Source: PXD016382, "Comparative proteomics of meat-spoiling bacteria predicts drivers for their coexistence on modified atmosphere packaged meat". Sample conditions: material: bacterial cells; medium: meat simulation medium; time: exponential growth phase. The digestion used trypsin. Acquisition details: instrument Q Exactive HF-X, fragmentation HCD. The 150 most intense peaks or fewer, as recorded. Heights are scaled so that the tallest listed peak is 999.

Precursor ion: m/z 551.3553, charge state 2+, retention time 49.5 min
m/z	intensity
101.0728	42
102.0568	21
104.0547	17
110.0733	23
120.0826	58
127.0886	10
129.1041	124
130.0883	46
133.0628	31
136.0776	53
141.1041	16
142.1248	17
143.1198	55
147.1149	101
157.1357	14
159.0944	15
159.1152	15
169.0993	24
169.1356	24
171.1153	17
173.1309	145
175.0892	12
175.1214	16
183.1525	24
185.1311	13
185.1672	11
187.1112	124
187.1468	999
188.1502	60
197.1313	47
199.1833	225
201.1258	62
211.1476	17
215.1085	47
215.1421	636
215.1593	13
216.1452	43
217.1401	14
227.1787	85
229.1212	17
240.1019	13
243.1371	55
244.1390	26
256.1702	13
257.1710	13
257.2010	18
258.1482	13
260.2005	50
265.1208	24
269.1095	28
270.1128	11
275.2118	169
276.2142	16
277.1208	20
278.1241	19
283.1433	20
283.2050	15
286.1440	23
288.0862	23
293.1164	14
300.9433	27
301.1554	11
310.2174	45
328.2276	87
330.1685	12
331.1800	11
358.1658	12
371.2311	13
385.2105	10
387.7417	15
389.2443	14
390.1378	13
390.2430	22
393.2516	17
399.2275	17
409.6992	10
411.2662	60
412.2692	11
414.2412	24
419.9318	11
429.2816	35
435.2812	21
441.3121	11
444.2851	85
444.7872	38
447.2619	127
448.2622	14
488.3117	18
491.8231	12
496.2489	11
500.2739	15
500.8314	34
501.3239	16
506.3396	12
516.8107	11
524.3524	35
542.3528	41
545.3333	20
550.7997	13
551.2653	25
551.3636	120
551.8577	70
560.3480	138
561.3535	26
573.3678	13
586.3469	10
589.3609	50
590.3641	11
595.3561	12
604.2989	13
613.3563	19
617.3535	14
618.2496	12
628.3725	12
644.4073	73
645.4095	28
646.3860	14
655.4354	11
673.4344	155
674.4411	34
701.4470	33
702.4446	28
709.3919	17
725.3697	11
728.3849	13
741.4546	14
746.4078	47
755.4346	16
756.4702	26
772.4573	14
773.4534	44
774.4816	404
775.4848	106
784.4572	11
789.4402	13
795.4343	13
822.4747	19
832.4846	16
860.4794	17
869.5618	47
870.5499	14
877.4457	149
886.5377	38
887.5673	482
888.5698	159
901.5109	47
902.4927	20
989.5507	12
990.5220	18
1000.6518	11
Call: TLLTLLGDKK (prob. 0.99)
Mods: none; Elemental formula: C50H92N12O15; Monoisotopic mass: 1100.6805 Da; Intensity explained: 65%; Cleavages seen: 9 of 9; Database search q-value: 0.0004; Observed mass: 1100.696 Da
Peak annotations:
- y1-H2O, 129.1041
- y1-NH3, 130.0883
- internal LG-CO, 143.1198
- y1, 147.1149
- internal LG, 171.1153
- a2, 187.1468
- a2 iso1, 188.1502
- b2-H2O, 197.1313
- internal LL-CO, 199.1833
- b2, 215.1421
- b2 iso1, 216.1452
- internal LL, 227.1787
- y2-H2O, 257.2010
- y2, 275.2118
- y2 iso1, 276.2142
- internal LGD, 286.1440
- internal GDK, 301.1554
- b3-H2O, 310.2174
- b3, 328.2276
- y7++, 387.7417
- y3, 390.2430
- internal LLGD, 399.2275
- b4-H2O, 411.2662
- b4-H2O iso1, 412.2692
- internal LGDK, 414.2412
- b4, 429.2816
- y8-H2O++, 435.2812
- internal LLTL, 441.3121
- y8++, 444.2851
- y8++ iso1, 444.7872
- y4, 447.2619
- y4 iso1, 448.2622
- y9-H2O++, 491.8231
- y9++, 500.8314
- b5-H2O, 524.3524
- y5, 560.3480
- y5 iso1, 561.3535
- y6, 673.4344
- y6 iso1, 674.4411
- y7-H2O, 756.4702
- y7, 774.4816
- y7 iso1, 775.4848
- y8-H2O, 869.5618
- y8-NH3, 870.5499
- y8, 887.5673
- y8 iso1, 888.5698
- y9, 1000.6518
Probable second peptide in the scan: SLEQAEALLK/2 at m/z 551.32, with b2 201.1258, y2 260.2005, b3 330.1685, y5 573.3678, y6 644.4073, y8 901.5109